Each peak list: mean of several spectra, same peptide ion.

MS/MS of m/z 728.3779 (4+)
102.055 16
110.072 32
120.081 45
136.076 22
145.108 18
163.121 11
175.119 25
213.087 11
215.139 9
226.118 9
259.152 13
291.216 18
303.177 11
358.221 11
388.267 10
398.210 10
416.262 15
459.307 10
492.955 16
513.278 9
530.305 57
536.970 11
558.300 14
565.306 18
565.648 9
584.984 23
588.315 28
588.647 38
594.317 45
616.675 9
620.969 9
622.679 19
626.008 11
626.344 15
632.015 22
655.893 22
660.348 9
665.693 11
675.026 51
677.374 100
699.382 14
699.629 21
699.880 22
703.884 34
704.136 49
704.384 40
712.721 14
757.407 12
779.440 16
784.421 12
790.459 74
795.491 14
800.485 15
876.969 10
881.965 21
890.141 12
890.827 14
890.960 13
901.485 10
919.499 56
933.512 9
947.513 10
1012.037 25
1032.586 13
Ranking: {"[iTRAQ4plex]-NAIDRLPK[iTRAQ4plex]NPSC[Carbamidomethyl]GS[Phospho]LELFNLQR": "70%", "[iTRAQ4plex]-NAIDRLPK[iTRAQ4plex]NPS[Phospho]C[Carbamidomethyl]GSLELFNLQR": "30%"}
The peaks do not settle the modification site.
Labelled peaks (best match): 175.12 [y1 +R]; 303.18 [y2 +Q]; 416.26 [y3 +L]; 530.31 [y4 +N]; 677.37 [y5 +F]; 790.46 [y6 +L]; 919.50 [y7 +E]; 1032.59 [y8 +L]; 259.15 [b1 +[iTRAQ4plex]-N]; 558.30 [b4 +AID]; 655.89 [b9^2+]; 513.28 [y4-17]; 660.35 [y5-17]; 901.49 [y7-18]; 947.51 [b15-98^2+]; 1012.04 [b16-98^2+]; 703.88 [parent-98^4+]; 102.06 [imm. E]; 120.08 [imm. F]; 145.11 [intact tag]; 704.14 [parent-98^4+ M+1]; 704.38 [parent-98^4+ M+2]

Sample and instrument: Derived from Mus musculus. The technique used to fragment the peptides was HCD.